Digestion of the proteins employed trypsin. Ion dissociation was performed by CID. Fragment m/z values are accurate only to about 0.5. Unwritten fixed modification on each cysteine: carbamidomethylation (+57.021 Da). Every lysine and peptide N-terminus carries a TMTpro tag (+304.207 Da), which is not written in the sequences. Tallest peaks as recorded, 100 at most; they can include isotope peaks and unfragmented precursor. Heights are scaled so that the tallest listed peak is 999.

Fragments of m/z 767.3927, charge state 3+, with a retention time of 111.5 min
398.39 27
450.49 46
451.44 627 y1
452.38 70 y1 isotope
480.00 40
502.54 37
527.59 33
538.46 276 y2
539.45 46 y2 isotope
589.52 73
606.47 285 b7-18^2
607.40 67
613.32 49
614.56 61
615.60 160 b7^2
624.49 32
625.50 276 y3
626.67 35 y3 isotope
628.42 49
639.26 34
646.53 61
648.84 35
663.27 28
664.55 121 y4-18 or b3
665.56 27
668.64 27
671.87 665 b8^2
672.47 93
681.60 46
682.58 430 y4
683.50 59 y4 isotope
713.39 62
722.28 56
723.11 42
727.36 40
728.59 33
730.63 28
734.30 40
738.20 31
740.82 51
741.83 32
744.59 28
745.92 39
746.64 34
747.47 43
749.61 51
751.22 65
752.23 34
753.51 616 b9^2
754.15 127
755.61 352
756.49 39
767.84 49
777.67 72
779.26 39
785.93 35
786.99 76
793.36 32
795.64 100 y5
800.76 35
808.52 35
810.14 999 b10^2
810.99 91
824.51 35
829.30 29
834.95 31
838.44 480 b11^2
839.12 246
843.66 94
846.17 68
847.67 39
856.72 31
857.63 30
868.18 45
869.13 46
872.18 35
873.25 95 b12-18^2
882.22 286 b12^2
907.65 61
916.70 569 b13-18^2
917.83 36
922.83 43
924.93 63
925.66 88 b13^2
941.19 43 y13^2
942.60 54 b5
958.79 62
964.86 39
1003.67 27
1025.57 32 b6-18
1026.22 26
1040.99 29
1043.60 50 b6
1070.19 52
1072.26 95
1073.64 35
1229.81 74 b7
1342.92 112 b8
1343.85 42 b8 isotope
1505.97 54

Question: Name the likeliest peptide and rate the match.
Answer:
- DEDDYTWLYIGSSK 0.99

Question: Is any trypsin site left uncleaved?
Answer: It has none.

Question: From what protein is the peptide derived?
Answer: SLAIN motif-containing protein 1 (SLAIN1, Q8ND83), residues 181 to 194.

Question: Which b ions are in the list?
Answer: b5, b6, b7, b8, b9, b10, b11, b12 and b13.